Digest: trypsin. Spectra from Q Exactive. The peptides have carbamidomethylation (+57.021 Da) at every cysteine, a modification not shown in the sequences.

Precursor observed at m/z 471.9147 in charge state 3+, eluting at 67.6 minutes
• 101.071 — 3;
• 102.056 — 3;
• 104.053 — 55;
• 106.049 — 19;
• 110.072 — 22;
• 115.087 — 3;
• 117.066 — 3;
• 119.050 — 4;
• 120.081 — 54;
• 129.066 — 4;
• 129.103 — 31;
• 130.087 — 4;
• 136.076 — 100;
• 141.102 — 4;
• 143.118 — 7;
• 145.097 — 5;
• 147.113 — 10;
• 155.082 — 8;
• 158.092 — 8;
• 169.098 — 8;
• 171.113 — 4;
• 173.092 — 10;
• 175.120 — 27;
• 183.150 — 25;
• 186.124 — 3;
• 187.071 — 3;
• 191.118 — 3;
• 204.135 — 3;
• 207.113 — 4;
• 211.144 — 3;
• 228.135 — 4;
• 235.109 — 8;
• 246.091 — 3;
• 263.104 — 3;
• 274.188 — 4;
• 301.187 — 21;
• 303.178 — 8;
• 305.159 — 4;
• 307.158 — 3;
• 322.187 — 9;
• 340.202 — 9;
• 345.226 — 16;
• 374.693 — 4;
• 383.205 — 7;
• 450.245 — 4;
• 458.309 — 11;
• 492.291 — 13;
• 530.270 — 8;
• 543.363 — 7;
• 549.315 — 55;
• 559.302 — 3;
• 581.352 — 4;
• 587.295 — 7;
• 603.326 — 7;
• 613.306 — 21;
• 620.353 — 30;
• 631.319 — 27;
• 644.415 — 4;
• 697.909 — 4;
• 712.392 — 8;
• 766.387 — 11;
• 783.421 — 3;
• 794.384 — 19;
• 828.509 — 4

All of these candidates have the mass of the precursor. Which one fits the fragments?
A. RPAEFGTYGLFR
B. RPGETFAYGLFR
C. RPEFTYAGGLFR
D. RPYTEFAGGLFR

Pick C, RPEFTYAGGLFR. Matches (b and y ions) = 3 for A, 3 for B, 10 for C and 6 for D.

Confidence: 0.99
Peak labels:
175.12 → y1
322.19 → y2
492.29 → y4
549.32 → y5
620.35 → y6
783.42 → y7
383.21 → b3
530.27 → b4
631.32 → b5
794.38 → b6
158.09 → y1-NH3
305.16 → y2-NH3
603.33 → y6-NH3
766.39 → y7-NH3
613.31 → b5-H2O
307.16 → b5-H2O 2+
101.07 → int(AG-CO)
129.07 → int(AG)
143.12 → int(GL-CO)
171.11 → int(GL)
207.11 → int(YA-CO)
228.14 → int(GGL)
235.11 → int(YA)
102.06 → E immonium
120.08 → F immonium
136.08 → Y immonium